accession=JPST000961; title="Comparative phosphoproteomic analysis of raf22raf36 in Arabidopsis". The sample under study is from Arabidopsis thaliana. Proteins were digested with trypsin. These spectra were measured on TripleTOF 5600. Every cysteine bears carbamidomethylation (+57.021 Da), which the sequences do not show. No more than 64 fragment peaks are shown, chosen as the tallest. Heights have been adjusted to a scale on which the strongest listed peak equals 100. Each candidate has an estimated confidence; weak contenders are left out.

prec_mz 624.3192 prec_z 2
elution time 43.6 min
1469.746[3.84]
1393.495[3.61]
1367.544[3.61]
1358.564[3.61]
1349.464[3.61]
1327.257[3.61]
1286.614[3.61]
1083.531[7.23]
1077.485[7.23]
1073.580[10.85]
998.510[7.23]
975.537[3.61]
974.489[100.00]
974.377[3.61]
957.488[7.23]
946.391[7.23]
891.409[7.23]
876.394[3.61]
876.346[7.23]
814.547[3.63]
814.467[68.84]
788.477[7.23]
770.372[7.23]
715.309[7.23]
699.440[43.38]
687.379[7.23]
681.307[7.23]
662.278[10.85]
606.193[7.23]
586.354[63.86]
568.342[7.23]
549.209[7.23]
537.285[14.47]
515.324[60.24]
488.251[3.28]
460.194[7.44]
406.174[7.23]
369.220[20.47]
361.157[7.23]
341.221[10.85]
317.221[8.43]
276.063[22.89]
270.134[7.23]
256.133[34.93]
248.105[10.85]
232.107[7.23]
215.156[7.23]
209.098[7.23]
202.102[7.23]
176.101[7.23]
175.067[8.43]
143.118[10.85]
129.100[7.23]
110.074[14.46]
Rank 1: SSVCDIAPTGLK (0.99)
PTMs: only the fixed ones; Elemental formula: C52H90N14O19S; Precursor error: +0.9 ppm; Matched intensity: 65%; Bonds covered: 7 of 11; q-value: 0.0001; Neutral mass: 1246.624 Da
Peaks accounted for: 317.221: y3 | 515.324: y5 | 586.354: y6 | 699.440: y7 | 814.467: y8 | 974.489: y9 | 1073.580: y10 | 537.285: y10^2+ | 662.278: b6 | 568.342: y6-H2O | 341.221: y7-H2O^2+ | 957.488: y9-NH3 | 256.133: b3-H2O | 715.309: b7-H2O | 1083.531: b11-H2O | 276.063: internal CD